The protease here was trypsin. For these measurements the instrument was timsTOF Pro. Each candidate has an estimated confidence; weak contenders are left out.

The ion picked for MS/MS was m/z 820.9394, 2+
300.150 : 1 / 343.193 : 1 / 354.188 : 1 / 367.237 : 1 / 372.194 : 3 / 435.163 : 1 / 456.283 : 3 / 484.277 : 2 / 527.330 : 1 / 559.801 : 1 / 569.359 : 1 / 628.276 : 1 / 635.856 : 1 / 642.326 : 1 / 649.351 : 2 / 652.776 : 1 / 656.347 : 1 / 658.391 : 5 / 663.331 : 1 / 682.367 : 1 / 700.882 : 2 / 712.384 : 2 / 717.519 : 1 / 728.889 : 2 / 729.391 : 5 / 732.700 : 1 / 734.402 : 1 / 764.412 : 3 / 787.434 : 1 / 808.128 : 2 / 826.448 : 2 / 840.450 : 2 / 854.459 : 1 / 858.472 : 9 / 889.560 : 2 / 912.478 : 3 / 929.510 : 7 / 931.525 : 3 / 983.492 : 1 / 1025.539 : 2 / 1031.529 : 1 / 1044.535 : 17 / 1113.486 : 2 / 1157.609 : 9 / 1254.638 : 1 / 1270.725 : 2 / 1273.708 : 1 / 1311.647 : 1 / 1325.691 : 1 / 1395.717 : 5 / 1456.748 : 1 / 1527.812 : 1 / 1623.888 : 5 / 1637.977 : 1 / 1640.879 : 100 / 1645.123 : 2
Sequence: LAGEILDAAEGRGAAVK (high, 99%)
Mods: none
Error: -15.3 ppm
Cleavages seen: 10 of 16
Residues whose order the peaks leave open: G3-E4, G11-A15, V16-K17
Interpreted peaks: 456.283 (a5), 484.277 (b5), 635.856 (y13²⁺), 658.391 (y7), 712.384 (b7), 728.889 (y15²⁺), 764.412 (y16²⁺), 787.434 (y8), 840.450 (y9-H2O), 854.459 (b9), 858.472 (y9), 912.478 (y10-NH3), 929.510 (y10), 983.492 (b10), 1044.535 (y11), 1157.609 (y12), 1270.725 (y13), 1395.717 (b15), 1456.748 (y15), 1527.812 (y16), 1640.879 (prec)